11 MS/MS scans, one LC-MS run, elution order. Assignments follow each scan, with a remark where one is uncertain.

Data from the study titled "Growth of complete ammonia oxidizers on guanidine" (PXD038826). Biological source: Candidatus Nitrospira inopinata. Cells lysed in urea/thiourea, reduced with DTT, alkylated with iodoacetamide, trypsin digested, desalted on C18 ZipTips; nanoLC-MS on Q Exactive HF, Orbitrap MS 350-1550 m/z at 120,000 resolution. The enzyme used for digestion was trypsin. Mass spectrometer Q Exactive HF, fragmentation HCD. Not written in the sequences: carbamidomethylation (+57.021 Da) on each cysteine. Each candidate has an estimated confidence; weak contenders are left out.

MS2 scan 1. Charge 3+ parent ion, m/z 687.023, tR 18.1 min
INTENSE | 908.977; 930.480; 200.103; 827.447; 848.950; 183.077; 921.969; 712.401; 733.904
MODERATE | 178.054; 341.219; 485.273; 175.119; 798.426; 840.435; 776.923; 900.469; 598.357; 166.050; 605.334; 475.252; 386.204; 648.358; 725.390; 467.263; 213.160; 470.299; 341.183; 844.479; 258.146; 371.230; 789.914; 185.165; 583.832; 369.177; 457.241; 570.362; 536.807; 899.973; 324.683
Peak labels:
| m/z | ion |
|---|---|
| 175.119 | y1 |
| 183.077 | b2-NH3 |
| 200.103 | b2 |
| 258.146 | internal GTV |
| 324.683 | y5 2+ |
| 536.807 | y9 2+ |
| 605.334 | y10 2+ |
| 648.358 | y5 |
| 725.390 | y13-NH3 2+ |
| 733.904 | y13 2+ |
| 789.914 | y14-NH3 2+ |
| 798.426 | y14 2+ |
| 827.447 | y7-NH3 |
| 840.435 | y15-NH3 2+ |
| 844.479 | y7 |
| 848.950 | y15 2+ |
| 921.969 | y16-NH3 2+ |
| 930.480 | y16 2+ |
Peptide: AQYTEGTVHGK(carb)PVPGYRR (prob. 0.90)

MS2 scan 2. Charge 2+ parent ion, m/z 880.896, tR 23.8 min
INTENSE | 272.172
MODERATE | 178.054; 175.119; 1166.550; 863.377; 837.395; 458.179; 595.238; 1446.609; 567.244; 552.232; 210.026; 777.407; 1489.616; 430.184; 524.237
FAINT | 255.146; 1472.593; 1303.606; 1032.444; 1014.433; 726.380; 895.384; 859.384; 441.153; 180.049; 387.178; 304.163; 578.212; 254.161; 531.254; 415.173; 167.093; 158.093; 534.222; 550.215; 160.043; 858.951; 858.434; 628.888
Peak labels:
| m/z | ion |
|---|---|
| 158.093 | y1-NH3 |
| 175.119 | y1 |
| 254.161 | y2-H2O |
| 255.146 | y2-NH3 |
| 272.172 | y2 |
| 430.184 | a4 |
| 458.179 | b4 |
| 531.254 | y5 |
| 567.244 | a5 |
| 595.238 | b5 |
| 1166.550 | y10 |
| 1303.606 | y11 |
| 1489.616 | b13 |
Peptide: (carb)-GYGHHPYFVEGSDPR (prob. 0.35)

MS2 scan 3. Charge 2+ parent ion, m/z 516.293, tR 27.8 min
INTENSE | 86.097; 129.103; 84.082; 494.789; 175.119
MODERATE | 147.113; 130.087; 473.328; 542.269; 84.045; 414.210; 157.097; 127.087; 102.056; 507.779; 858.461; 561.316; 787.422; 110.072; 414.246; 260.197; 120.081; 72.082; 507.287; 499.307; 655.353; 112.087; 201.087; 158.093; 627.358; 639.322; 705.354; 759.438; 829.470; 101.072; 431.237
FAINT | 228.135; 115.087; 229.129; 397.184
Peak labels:
| m/z | ion |
|---|---|
| 86.097 | immonium L/I |
| 112.087 | immonium R-NH3 |
| 120.081 | immonium F |
| 129.103 | a1 |
| 157.097 | b1 |
| 158.093 | y1-NH3 |
| 175.119 | y1 |
| 228.135 | b2 |
| 229.129 | y2-NH3 |
| 414.246 | y4 |
| 507.287 | parent-H2O 2+ |
| 507.779 | parent-NH3 2+ |
| 561.316 | y5 |
| 787.422 | y7-NH3 |
| 858.461 | y8-NH3 |
Peptide: (carb)-IASRFPAAR (prob. 0.85)

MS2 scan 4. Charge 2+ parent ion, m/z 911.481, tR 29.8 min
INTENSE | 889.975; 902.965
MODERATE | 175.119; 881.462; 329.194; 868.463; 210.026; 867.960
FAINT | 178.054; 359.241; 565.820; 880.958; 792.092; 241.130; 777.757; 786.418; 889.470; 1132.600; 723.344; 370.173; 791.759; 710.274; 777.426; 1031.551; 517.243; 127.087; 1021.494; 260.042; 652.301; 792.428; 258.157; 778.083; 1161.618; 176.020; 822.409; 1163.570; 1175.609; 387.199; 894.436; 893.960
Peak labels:
| m/z | ion |
|---|---|
| 175.119 | y1 |
| 241.130 | b2-NH3 |
| 258.157 | b2 |
| 359.241 | y3 |
| 370.173 | b3-NH3 |
| 387.199 | b3 |
| 517.243 | b4-NH3 |
| 902.965 | parent-NH3 2+ |
| 1021.494 | b9 |
| 1163.570 | b11 |
| 1175.609 | y11 |
Peptide: TREFITGSEAAK(carb)EAIR (prob. 0.40)

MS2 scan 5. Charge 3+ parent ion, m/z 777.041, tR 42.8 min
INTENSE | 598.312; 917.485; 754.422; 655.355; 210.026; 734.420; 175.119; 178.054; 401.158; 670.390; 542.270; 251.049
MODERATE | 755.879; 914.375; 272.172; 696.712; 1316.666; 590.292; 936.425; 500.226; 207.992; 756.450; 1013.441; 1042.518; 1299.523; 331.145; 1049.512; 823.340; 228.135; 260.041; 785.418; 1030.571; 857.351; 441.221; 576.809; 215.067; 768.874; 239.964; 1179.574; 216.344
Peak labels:
| m/z | ion |
|---|---|
| 175.119 | y1 |
| 228.135 | internal NI |
| 401.158 | b3 |
| 441.221 | y3 |
| 500.226 | b4 |
| 542.270 | y4 |
| 655.355 | y5 |
| 754.422 | y6 |
| 857.351 | b8 |
| 914.375 | b9 |
| 917.485 | y7 |
| 936.425 | b18-NH3 2+ |
| 1013.441 | b10 |
| 1030.571 | y8 |
| 1316.666 | y11 |
Peptide: (carb)-GYHVGDGQGVGDNIYVITHER (prob. 0.80)

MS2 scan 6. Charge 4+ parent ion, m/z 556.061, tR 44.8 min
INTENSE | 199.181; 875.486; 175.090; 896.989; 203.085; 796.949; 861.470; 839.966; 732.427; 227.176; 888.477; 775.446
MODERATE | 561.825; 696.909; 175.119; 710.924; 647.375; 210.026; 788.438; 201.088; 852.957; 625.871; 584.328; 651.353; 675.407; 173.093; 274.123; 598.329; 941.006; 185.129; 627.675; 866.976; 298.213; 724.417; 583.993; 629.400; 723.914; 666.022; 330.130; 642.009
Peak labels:
| m/z | ion |
|---|---|
| 173.093 | internal AE-CO |
| 175.090 | internal AM-CO |
| 175.119 | y1 |
| 185.129 | internal LA |
| 199.181 | a2 |
| 201.088 | internal AE |
| 203.085 | internal AM |
| 227.176 | b2 |
| 274.123 | internal AMA |
| 298.213 | b3 |
| 330.130 | internal AEE |
| 561.825 | y9 2+ |
| 598.329 | y15 3+ |
| 629.400 | y5 |
| 642.009 | y16 3+ |
| 647.375 | y10 2+ |
| 696.909 | y11 2+ |
| 723.914 | y12-NH3 2+ |
| 724.417 | y12-NH3 2+ iso1 |
| 732.427 | y12 2+ |
| 788.438 | y13-NH3 2+ |
| 796.949 | y13 2+ |
| 852.957 | y14-NH3 2+ |
| 861.470 | y14 2+ |
| 888.477 | y15-NH3 2+ |
| 896.989 | y15 2+ |
Peptide: LLAMAEEAVK(carb)HRAEVEILR (prob. 0.90)

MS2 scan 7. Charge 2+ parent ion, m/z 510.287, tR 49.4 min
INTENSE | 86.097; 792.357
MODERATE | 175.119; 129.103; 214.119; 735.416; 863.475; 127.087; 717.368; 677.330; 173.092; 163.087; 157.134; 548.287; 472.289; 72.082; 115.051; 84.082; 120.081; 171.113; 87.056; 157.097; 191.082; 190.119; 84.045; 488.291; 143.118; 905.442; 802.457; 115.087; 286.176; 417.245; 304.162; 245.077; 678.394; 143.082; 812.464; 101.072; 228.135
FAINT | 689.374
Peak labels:
| m/z | ion |
|---|---|
| 86.097 | immonium L/I |
| 129.103 | a1 |
| 157.097 | b1 |
| 175.119 | y1 |
| 214.119 | b2 |
| 228.135 | internal GGL |
| 678.394 | y6 |
| 735.416 | y7 |
| 863.475 | y9 |
Peptide: (carb)-LGAGGGLLYR (prob. 0.85)

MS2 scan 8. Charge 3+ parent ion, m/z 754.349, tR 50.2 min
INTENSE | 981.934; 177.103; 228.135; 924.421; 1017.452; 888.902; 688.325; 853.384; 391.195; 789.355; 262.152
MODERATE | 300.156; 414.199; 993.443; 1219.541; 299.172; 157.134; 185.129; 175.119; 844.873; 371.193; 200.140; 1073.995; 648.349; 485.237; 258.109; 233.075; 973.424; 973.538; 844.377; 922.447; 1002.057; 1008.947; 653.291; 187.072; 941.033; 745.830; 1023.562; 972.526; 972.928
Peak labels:
| m/z | ion |
|---|---|
| 157.134 | internal LA-CO |
| 175.119 | y1 |
| 185.129 | internal LA |
| 187.072 | internal AD |
| 200.140 | a2 |
| 228.135 | b2 |
| 258.109 | internal ADA |
| 262.152 | y2 |
| 299.172 | b3 |
| 300.156 | internal LAD |
| 371.193 | internal LADA |
| 391.195 | y3 |
| 414.199 | b4 |
| 485.237 | b5 |
| 653.291 | y5 |
| 688.325 | y11 2+ |
| 789.355 | y13 2+ |
| 844.377 | y14-H2O 2+ |
| 844.873 | y14-NH3 2+ |
| 853.384 | y14 2+ |
| 888.902 | y15 2+ |
| 924.421 | y16 2+ |
| 972.928 | y17-H2O 2+ |
| 973.424 | y17-NH3 2+ |
| 981.934 | y17 2+ |
| 993.443 | y8 |
| 1008.947 | y18-NH3 2+ |
| 1017.452 | y18 2+ |
| 1073.995 | y19 2+ |
| 1219.541 | y10 |
Peptide: (carb)-ALADAAQSDRPEGPWFDESR (prob. 0.85)

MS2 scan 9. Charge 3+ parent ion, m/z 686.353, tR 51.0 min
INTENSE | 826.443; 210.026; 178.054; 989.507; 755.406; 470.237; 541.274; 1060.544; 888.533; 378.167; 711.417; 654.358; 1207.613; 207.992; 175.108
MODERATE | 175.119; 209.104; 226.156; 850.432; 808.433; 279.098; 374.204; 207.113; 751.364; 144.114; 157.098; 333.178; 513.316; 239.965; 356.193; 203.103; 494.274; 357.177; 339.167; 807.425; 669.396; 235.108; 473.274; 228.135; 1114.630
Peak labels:
| m/z | ion |
|---|---|
| 175.108 | a2 |
| 203.103 | b2 |
| 207.113 | internal AY-CO |
| 209.104 | internal AH |
| 228.135 | b4-H2O 2+ |
| 235.108 | internal AY |
| 279.098 | internal YD |
| 333.178 | y3 |
| 356.193 | b3-H2O |
| 357.177 | b3-NH3 |
| 374.204 | b3 |
| 378.167 | internal VYD |
| 470.237 | y4 |
| 473.274 | b4 |
| 541.274 | y5 |
| 654.358 | y6 |
| 751.364 | b6 |
| 755.406 | y7 |
| 808.433 | y8-H2O |
| 826.443 | y8 |
| 850.432 | b7 |
| 989.507 | y9 |
| 1060.544 | y10 |
| 1207.613 | y11 |
Peptide: TTK(carb)VYDVFAYATLAHADK (prob. 0.80); alternatively (carb)-TTKVYDVFAYATLAHADK (prob. 0.10)

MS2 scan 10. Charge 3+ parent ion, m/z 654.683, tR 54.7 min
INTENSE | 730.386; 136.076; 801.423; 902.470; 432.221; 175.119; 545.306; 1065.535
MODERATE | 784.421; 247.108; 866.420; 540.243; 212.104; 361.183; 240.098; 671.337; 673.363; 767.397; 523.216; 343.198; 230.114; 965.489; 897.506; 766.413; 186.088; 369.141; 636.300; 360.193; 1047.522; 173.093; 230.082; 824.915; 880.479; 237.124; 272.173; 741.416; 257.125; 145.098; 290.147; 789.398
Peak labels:
| m/z | ion |
|---|---|
| 136.076 | immonium Y |
| 145.098 | internal TA-CO |
| 173.093 | internal TA |
| 175.119 | y1 |
| 186.088 | internal GQ |
| 230.114 | a2 |
| 240.098 | b2-H2O |
| 257.125 | internal AGQ |
| 290.147 | y2 |
| 361.183 | y3 |
| 369.141 | b3-H2O |
| 432.221 | y4 |
| 540.243 | b4-H2O |
| 545.306 | y5 |
| 671.337 | b5 |
| 673.363 | y6 |
| 730.386 | y7 |
| 766.413 | b6-H2O |
| 767.397 | b6-NH3 |
| 784.421 | b6 |
| 801.423 | y8 |
| 880.479 | b7-NH3 |
| 897.506 | b7 |
| 902.470 | y9 |
| 1047.522 | y10-H2O |
| 1065.535 | y10 |
Peptide: EQEK(carb)LLIYTAGQLAADR (prob. 0.90)

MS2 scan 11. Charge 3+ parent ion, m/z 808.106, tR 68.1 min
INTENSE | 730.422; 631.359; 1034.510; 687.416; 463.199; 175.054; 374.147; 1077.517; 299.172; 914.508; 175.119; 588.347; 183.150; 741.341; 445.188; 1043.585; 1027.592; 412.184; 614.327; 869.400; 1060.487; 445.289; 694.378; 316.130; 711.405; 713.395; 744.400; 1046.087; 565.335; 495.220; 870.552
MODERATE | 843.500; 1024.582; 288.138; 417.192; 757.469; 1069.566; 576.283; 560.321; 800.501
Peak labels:
| m/z | ion |
|---|---|
| 175.119 | y1 |
| 299.172 | b3 |
| 412.184 | internal PGEQ |
| 445.289 | y3 |
| 560.321 | y4 |
| 565.335 | b6-NH3 |
| 614.327 | y5-NH3 |
| 631.359 | y5 |
| 694.378 | b7-NH3 |
| 711.405 | b7 |
| 713.395 | y6-NH3 |
| 730.422 | y6 |
| 843.500 | y7 |
| 1069.566 | y9-NH3 |
Peptide: IANIGLEPGEQTLDQLVADVK(carb)R (prob. 0.40)